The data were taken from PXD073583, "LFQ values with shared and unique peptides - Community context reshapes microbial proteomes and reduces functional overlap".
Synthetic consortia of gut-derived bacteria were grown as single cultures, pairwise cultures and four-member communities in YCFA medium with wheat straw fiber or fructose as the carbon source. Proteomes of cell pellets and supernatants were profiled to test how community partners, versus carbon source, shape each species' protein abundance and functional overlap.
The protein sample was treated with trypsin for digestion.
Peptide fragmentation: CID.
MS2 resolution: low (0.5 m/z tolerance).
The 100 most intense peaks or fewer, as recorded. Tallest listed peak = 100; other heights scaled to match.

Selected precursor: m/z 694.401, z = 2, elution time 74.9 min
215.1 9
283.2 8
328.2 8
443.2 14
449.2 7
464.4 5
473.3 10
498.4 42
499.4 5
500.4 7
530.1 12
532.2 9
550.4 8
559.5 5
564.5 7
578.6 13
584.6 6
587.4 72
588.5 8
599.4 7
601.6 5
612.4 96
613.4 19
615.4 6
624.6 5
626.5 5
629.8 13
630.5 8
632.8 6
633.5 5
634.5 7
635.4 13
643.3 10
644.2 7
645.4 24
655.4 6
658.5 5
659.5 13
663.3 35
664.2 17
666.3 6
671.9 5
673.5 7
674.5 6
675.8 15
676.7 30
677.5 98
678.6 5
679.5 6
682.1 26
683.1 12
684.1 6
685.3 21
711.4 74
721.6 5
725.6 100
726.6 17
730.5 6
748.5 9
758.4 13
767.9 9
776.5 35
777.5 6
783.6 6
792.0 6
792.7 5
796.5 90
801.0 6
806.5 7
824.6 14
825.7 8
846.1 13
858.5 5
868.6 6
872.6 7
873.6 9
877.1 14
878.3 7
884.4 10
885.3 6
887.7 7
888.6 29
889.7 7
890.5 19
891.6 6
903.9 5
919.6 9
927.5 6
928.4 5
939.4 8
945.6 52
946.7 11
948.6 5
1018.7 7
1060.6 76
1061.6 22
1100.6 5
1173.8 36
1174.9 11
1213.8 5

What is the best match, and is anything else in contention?
  TLIDGYINPLLR (99%)

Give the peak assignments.
498.4: y(4), 612.4: y(5), 725.6: y(6), 888.6: y(7), 945.6: y(8), 473.3: y(8)++, 1060.6: y(9), 1173.8: y(10), 587.4: y(10)++, 215.1: b(2), 328.2: b(3), 443.2: b(4), 500.4: b(5), 663.3: b(6), 776.5: b(7), 890.5: b(8), 1100.6: b(10), 1213.8: b(11), 645.4: b(6)-H2O, 758.4: b(7)-H2O, 685.3: precursor-H2O++, 499.4: y(4) 13C, 613.4: y(5) 13C, 664.2: b(6) 13C, 726.6: y(6) 13C, 777.5: b(7) 13C, 889.7: y(7) 13C, 891.6: b(8) 13C, 946.7: y(8) 13C, 1061.6: y(9) 13C, 1174.9: y(10) 13C

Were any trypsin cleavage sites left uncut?
No site was missed.

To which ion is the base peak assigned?
The peak at m/z 725.6 is assigned to y(6), which represents the last 6 residues (INPLLR), charge 1+.

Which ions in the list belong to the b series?
b2, b3, b4, b5, b6, b7, b8, b10 and b11.

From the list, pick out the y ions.
y4, y5, y6, y7, y8, y9 and y10.